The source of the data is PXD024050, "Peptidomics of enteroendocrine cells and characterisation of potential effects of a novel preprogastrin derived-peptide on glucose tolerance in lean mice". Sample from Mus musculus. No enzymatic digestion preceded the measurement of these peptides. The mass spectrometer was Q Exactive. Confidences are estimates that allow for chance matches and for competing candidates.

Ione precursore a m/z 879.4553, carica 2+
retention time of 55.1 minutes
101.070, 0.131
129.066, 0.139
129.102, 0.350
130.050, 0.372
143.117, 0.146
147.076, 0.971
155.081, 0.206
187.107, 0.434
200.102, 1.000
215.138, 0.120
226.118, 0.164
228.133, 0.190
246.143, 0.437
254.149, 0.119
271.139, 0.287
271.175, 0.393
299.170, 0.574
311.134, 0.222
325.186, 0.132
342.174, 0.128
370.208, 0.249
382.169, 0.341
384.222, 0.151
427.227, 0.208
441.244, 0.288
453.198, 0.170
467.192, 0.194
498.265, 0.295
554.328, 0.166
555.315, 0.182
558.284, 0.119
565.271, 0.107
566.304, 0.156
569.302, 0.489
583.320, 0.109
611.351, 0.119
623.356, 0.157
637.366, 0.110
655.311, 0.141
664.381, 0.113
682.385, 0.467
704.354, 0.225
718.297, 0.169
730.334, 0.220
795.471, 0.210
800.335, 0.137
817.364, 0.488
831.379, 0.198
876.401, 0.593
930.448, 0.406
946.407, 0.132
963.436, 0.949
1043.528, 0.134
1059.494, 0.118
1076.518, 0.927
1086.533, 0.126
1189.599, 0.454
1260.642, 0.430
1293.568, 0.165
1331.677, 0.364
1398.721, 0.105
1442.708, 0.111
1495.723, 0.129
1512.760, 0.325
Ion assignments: 147.076 y1, 246.143 y2, 704.354 y6, 876.401 y8, 963.436 y9, 1076.518 y10, 1189.599 y11, 1260.642 y12, 1331.677 y13, 129.066 b2, 200.102 b3, 299.170 b4, 427.227 b5, 498.265 b6, 569.302 b7, 682.385 b8, 795.471 b9, 1398.721 b15, 1512.760 b16, 130.050 y1-NH3, 228.133 y2-H2O, 342.174 y3-H2O, 946.407 y9-NH3, 1059.494 y10-NH3, 1442.708 y14-NH3, 664.381 b8-H2O, 1495.723 b16-NH3, 101.070 a2, 271.175 a4, 271.139 int(QAA), 370.208 int(AAVQ), 384.222 int(QAAI)
Best match: GAAVQAAILSGDKSENVQ - confident
Mods: none; Elemental formula: C73H124N22O28; Share of listed intensity explained: 65%; Bonds covered: 13 of 17; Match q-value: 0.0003; Species: Mus musculus; Measured neutral mass: 1756.896 Da; Order not shown by the fragments: G1-A2, G11-D12, K13-E15